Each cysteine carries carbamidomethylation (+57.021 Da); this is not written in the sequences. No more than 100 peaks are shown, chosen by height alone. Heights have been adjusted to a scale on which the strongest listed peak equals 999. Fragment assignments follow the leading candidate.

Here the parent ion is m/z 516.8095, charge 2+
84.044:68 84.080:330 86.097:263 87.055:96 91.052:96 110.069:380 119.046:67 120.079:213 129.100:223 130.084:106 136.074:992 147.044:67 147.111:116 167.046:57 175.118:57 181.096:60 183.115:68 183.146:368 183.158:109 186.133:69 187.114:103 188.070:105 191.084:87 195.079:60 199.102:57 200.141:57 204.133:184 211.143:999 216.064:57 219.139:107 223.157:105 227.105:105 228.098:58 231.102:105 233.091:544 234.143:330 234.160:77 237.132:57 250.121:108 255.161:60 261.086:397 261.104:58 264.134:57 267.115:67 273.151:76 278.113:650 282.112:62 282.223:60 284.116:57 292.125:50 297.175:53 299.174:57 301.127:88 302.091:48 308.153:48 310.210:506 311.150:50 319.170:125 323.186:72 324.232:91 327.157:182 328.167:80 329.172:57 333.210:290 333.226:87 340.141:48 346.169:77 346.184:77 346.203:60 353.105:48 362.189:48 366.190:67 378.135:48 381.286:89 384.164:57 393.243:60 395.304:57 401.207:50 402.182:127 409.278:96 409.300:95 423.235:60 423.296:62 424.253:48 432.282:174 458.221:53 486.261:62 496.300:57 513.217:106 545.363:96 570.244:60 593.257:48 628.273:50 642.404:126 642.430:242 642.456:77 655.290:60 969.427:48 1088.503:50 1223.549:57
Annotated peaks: imm(K-NH3) 84.080; imm(L/I) 86.097; imm(N) 87.055; y1-H2O 129.100; y1-NH3 130.084; imm(Y) 136.074; y1 147.111; y2 234.143; a2 250.121; b2-NH3 261.086; b2 278.113; int(PLV) 310.210; y3 333.210; int(PLVV) 409.278; int(IPLV) 423.296; y4 432.282; y5 545.363; y6 642.430
Hits:
* YNIPLVVSK	secure
PTMs: none; Monoisotopic mass: 1031.6015 Da; Matched intensity: 39%; Backbone bonds with an ion: 7 of 8; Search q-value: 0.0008

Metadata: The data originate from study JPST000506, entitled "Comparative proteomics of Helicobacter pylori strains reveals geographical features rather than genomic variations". The sample: organism: Helicobacter pylori. Proteins were proteolysed with trypsin.